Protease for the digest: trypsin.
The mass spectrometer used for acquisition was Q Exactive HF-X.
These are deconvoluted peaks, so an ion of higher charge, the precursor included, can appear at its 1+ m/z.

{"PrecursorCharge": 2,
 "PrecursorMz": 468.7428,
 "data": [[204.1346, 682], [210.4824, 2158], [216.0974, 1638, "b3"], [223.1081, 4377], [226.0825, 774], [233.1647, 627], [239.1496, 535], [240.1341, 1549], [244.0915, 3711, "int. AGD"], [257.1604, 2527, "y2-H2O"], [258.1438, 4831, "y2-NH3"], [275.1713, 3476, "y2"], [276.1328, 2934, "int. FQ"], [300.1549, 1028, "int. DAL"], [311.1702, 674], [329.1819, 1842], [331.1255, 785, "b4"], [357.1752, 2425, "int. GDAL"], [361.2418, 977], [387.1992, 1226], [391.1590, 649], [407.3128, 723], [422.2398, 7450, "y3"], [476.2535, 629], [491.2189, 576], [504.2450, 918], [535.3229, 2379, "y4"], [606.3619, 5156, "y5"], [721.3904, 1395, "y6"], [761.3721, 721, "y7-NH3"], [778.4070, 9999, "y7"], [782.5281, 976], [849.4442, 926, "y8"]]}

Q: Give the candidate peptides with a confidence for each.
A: {"SAGDALFQK": "high"}

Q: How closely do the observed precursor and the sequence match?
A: A theoretical m/z of 468.7429 puts the error at -0.2 ppm.

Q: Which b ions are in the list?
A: b3 and b4.

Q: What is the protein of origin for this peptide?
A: Allophycocyanin alpha subunit (apcA, B1XQM2, Picosynechococcus sp.), residues 53 to 61.